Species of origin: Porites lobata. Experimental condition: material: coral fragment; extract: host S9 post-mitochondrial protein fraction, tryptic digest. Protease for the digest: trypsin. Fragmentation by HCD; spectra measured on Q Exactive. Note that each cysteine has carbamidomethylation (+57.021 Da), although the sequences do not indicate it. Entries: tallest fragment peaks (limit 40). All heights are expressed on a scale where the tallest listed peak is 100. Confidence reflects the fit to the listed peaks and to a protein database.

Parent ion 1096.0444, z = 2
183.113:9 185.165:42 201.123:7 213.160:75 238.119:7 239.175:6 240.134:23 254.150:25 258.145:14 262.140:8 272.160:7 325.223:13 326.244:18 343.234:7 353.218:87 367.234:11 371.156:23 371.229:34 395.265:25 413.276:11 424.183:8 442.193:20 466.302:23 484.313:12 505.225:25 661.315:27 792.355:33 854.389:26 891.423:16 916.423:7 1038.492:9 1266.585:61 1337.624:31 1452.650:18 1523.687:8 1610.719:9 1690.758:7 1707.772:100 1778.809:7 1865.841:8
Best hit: VIISAPSADAPMFVMGVNEDK
Probability correct: 99%
Other possibilities: none in contention
Modifications: none; Monoisotopic mass: 2190.0701 Da; Matched intensity: 76%; From protein: Glyceraldehyde-3-phosphate dehydrogenase (PLOB_00039799, A0ABN8N263); Position in protein: 168-188; Precursor neutral mass: 2190.074 Da; Residues the ladder does not order: V1-I2, P11-M12, G16-V17, N18-E19, D20-K21
Marked peaks: 262.140 is y2 | 505.225 is y4 | 661.315 is y6 | 792.355 is y7 | 891.423 is y8 | 1038.492 is y9 | 1266.585 is y11 | 1337.624 is y12 | 1452.650 is y13 | 1523.687 is y14 | 1610.719 is y15 | 1707.772 is y16 | 854.389 is y16++ | 1778.809 is y17 | 1865.841 is y18 | 213.160 is b2 | 326.244 is b3 | 413.276 is b4 | 484.313 is b5 | 1690.758 is y16-NH3 | 395.265 is b4-H2O | 466.302 is b5-H2O | 185.165 is a2 | 183.113 is int(IS-H2O) | 201.123 is int(IS) | 254.150 is int(ISA-H2O) | 272.160 is int(ISA) | 371.156 is int(PSAD) | 442.193 is int(PSADA)